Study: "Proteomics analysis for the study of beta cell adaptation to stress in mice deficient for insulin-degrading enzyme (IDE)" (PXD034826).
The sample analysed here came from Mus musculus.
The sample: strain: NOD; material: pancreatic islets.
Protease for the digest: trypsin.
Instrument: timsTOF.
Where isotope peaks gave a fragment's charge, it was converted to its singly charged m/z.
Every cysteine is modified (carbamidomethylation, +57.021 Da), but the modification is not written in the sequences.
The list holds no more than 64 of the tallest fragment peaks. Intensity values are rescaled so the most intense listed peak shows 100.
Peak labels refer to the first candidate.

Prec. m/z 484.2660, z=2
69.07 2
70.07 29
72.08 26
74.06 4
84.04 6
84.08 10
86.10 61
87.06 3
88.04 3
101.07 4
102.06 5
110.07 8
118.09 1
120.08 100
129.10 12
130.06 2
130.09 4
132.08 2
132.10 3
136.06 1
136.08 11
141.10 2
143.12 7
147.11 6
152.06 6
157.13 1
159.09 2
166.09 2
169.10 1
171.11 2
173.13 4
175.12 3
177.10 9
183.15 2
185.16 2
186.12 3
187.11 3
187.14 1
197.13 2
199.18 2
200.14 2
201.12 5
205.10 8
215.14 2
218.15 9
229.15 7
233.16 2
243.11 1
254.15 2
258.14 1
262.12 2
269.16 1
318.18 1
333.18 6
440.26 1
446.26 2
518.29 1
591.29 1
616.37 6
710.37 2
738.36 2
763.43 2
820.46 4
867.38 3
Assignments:
mz,ion
120.08,imm F
86.10,imm L/I
129.10,y1-18
84.08,imm K-17
177.10,a2
218.15,y2
205.10,b2
143.12,internal-GL-28
333.18,y3
147.11,y1
616.37,y6
201.12,y2-17
130.09,y1-17
820.46,y8
446.26,y4
763.43,y7
171.11,internal-GL
262.12,internal-GFG
200.14,y2-18
318.18,internal-FGL
Candidate: FGFGLLN(deam)AK, 99%
Modified residues: deamidation on N7 | Calculated monoisotopic mass: 966.5175 Da | Bonds covered: 7 of 8 | From protein: Neuroendocrine convertase 1 (Pcsk1, P63239) | Protein's organism: Mus musculus | Order not shown by the fragments: G4-L5